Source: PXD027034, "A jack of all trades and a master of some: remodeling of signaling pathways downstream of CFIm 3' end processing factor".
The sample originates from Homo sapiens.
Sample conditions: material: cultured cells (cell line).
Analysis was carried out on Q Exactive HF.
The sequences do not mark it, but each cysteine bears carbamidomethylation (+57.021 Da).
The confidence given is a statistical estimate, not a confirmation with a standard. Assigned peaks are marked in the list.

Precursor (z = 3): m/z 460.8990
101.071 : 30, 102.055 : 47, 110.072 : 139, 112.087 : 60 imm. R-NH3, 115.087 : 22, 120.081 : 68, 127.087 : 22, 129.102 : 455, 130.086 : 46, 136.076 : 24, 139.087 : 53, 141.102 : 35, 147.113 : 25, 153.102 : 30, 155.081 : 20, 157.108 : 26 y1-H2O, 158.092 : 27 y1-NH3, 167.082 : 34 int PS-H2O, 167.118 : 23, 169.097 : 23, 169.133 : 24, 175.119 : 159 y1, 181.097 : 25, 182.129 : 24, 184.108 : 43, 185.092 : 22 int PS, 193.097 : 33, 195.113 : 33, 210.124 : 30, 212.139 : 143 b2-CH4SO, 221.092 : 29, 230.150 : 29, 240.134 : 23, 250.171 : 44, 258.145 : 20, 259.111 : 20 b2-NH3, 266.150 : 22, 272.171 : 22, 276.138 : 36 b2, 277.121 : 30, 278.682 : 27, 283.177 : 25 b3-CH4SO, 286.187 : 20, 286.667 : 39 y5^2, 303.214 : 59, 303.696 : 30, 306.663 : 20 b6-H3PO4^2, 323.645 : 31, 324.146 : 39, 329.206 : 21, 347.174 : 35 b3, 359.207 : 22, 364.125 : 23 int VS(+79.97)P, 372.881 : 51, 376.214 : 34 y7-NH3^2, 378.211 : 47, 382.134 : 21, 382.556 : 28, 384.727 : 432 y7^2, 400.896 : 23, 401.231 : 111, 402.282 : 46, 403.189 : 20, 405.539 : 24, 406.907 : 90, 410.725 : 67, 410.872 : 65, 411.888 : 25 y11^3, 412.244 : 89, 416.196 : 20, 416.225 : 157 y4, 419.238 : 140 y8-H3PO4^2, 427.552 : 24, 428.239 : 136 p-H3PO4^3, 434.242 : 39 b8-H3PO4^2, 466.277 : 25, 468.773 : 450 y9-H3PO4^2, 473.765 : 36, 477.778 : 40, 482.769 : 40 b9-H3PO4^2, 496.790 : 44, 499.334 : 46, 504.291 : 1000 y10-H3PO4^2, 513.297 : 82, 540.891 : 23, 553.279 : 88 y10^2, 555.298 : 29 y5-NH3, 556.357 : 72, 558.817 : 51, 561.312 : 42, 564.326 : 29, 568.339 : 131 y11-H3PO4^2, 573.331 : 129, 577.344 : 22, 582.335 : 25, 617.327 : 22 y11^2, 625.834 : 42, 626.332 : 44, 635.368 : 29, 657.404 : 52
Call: M(+15.99)KAVS(+79.97)PVRPSGR [99%]
Mods: oxidation on M1 and phosphorylation on S5
Formula: C54H98N19O19PS
Theoretical neutral mass: 1379.6745 Da
Error: +0.5 ppm
Backbone bonds with an ion: 7 of 11
Protein match: DNA-binding protein inhibitor ID-4 (ID4, P47928)
Residues the ladder does not order: V4-S5, P6-V7, P9-G11